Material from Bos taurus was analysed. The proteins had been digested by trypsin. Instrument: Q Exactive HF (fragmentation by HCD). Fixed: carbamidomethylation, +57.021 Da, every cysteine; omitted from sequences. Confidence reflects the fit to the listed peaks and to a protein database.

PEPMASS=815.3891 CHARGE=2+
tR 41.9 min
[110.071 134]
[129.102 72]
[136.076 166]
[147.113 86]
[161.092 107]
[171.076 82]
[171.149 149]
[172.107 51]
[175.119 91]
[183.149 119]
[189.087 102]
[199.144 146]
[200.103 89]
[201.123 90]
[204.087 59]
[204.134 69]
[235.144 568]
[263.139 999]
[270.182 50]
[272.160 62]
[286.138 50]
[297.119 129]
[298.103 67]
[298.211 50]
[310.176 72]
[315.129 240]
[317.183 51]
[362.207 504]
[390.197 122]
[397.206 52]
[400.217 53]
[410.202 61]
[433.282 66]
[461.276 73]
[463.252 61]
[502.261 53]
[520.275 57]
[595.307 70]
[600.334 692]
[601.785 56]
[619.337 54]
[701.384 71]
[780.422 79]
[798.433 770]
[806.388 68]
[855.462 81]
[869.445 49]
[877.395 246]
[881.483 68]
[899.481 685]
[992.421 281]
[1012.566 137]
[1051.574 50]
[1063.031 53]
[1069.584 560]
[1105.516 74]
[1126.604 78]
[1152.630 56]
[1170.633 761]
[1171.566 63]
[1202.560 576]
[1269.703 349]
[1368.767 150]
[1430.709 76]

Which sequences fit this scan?
QADIPIN[+0.9840]GWAVECR
How sure: confident, 99%

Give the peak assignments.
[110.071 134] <none>
[129.102 72] <none>
[136.076 166] <none>
[147.113 86] <none>
[161.092 107] <none>
[171.076 82] <none>
[171.149 149] <none>
[172.107 51] <a(2)>
[175.119 91] <y(1)>
[183.149 119] <none>
[189.087 102] <none>
[199.144 146] <none>
[200.103 89] <b(2)>
[201.123 90] <none>
[204.087 59] <none>
[204.134 69] <none>
[235.144 568] <none>
[263.139 999] <none>
[270.182 50] <none>
[272.160 62] <none>
[286.138 50] <none>
[297.119 129] <b(3)-18>
[298.103 67] <b(3)-17>
[298.211 50] <none>
[310.176 72] <none>
[315.129 240] <b(3)>
[317.183 51] <none>
[362.207 504] <none>
[390.197 122] <none>
[397.206 52] <none>
[400.217 53] <none>
[410.202 61] <b(4)-18>
[433.282 66] <none>
[461.276 73] <none>
[463.252 61] <none>
[502.261 53] <none>
[520.275 57] <none>
[595.307 70] <none>
[600.334 692] <none>
[601.785 56] <y(10)(2+)>
[619.337 54] <none>
[701.384 71] <none>
[780.422 79] <none>
[798.433 770] <none>
[806.388 68] <p-18(2+)>
[855.462 81] <none>
[869.445 49] <none>
[877.395 246] <y(7)>
[881.483 68] <none>
[899.481 685] <none>
[992.421 281] <y(8)>
[1012.566 137] <none>
[1051.574 50] <none>
[1063.031 53] <none>
[1069.584 560] <none>
[1105.516 74] <y(9)>
[1126.604 78] <none>
[1152.630 56] <none>
[1170.633 761] <none>
[1171.566 63] <none>
[1202.560 576] <y(10)>
[1269.703 349] <none>
[1368.767 150] <none>
[1430.709 76] <none>